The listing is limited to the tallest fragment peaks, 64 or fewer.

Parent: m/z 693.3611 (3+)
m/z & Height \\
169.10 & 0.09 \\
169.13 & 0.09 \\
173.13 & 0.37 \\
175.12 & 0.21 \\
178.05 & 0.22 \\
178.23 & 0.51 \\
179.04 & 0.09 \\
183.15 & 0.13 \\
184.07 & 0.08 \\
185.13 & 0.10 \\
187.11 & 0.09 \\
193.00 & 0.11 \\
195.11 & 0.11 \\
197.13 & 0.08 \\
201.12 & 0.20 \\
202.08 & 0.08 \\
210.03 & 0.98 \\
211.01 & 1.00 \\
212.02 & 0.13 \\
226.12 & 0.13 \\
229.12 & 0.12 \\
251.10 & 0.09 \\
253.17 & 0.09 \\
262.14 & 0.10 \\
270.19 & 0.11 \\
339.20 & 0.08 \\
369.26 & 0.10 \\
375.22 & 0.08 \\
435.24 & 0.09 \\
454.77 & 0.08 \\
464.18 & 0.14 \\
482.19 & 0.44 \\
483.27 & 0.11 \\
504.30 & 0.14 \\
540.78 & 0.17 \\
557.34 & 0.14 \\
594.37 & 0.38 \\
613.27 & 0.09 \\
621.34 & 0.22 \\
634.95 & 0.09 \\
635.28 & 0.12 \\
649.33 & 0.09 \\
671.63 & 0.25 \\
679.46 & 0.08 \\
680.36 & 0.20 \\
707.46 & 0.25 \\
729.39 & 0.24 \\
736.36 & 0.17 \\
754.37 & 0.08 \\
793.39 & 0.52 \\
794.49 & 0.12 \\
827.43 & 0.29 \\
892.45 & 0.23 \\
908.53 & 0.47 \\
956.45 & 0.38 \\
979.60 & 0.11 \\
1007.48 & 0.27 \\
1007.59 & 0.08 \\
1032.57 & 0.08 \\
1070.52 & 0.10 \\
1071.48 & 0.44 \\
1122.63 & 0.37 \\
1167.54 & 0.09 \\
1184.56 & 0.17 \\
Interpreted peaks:
m/z 793.39: y7
m/z 908.53: b8
m/z 1071.48: y9
m/z 956.45: y8
m/z 594.37: b5
m/z 1122.63: b10
m/z 1007.48: y9-CH4SO
m/z 707.46: b6
m/z 729.39: y7-CH4SO
m/z 892.45: y8-CH4SO
m/z 621.34: y5
m/z 175.12: y1
m/z 736.36: y6
m/z 557.34: y5-CH4SO
m/z 504.30: b9++
m/z 794.49: b7
m/z 979.60: a9
m/z 270.19: b2
m/z 369.26: b3
m/z 435.24: y3
m/z 253.17: b2-NH3
m/z 1007.59: b9
m/z 339.20: PQL internal
m/z 454.77: b8++
m/z 679.46: a6
Suggested sequence: LRVPQLSNVDYGDSVM(ox)LR
Confidence in the match: 99%
Next best: none close
PTMs: oxidation on M16
Chemical formula: C89H148N26O29S
Calculated monoisotopic mass: 2077.0626 Da
Error: -0.6 ppm
Cleavages seen: 13 of 17

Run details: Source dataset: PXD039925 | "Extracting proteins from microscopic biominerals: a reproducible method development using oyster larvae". Sample origin: Magallana hongkongensis. Recorded for this sample: material: larval shell; time: larva. Proteins were cut into peptides with trypsin. Instrument: Orbitrap Fusion Lumos (fragmentation by HCD).